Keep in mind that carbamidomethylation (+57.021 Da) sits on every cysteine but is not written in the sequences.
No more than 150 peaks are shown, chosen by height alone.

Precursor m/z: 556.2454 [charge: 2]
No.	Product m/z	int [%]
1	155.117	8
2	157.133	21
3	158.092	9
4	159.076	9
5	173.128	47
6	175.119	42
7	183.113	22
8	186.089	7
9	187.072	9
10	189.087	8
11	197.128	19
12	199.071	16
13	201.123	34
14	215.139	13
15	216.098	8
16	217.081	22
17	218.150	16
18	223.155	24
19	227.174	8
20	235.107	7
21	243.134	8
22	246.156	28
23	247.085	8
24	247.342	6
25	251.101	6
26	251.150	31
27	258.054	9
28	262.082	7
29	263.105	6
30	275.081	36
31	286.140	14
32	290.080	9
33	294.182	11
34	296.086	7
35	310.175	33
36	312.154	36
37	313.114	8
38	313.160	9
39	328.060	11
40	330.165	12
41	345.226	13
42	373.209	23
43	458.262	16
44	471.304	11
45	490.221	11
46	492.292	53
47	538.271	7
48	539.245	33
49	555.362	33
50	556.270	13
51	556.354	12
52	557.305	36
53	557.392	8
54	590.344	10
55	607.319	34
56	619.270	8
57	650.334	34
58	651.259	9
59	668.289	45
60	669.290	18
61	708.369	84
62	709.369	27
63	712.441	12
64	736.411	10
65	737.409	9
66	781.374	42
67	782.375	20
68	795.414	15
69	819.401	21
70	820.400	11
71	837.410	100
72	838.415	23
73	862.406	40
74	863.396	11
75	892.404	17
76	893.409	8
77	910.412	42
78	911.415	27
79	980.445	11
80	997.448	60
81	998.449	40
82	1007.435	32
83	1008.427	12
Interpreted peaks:
175.119 → y1 +R
246.156 → y2 +A
345.226 → y3 +V
492.292 → y4 +F
607.319 → y5 +D
708.369 → y6 +T
837.410 → y7 +E
997.448 → y8 +C
275.081 → b2 +NC
158.092 → y1-NH3
819.401 → y7-H2O
490.221 → y8-H2O++
258.054 → b2-NH3
247.085 → a2
709.369 → y6 13C
820.400 → y7-H2O 13C
838.415 → y7 13C
998.449 → y8 13C
Candidate peptides:
1. NCETDFVAR (almost certain)
Formula: C45H70N14O17S
Mass error: -0.1 ppm
Bonds covered: 8 of 8
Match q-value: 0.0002
Organism: Aquifex aeolicus
Neutral mass: 1110.476 Da
Termini: one end was not made by the enzyme
Order not fixed by the main ion series: none

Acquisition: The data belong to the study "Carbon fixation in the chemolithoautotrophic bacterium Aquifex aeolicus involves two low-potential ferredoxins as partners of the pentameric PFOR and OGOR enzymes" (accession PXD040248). Organism: Aquifex aeolicus. Experimental condition: strain: VF5; material: cells; medium: SME mineral medium with thiosulfate under H2/CO2; time: late exponential phase; extract: total protein extract (5% SDS), S-Trap digestion. Proteolytic enzyme: trypsin. Precursors were fragmented using HCD; instrument: Q Exactive.